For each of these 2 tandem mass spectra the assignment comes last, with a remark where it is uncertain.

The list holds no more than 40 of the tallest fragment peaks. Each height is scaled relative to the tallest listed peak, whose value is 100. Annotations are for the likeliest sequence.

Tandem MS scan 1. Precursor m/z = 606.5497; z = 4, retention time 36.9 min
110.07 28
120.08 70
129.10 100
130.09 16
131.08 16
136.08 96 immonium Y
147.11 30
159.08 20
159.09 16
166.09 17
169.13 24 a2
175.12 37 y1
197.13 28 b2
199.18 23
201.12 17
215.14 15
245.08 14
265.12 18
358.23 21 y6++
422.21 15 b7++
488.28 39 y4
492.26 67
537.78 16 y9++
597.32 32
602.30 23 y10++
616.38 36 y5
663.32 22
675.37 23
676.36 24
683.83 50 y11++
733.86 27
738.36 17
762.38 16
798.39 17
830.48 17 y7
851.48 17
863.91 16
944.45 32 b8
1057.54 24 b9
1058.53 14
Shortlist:
  [+26.0157]-LGLM[+15.9949]RDDTIYEDEDVKEAIR [high]

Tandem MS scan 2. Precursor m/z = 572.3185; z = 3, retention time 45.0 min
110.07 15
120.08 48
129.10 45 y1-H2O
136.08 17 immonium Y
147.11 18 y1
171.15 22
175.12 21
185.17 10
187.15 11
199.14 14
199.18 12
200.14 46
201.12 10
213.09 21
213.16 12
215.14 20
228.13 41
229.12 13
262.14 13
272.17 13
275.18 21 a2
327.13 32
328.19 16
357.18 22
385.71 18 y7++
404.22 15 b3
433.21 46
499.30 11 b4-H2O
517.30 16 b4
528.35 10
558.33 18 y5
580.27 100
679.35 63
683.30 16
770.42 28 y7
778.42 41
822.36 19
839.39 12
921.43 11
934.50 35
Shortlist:
  [+26.0157]-LYTLVLTDPDAPSRK [low]

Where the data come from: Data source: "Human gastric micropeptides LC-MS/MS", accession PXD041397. Taxonomy: Homo sapiens. Digestion protease: trypsin. Run on Orbitrap Fusion Lumos.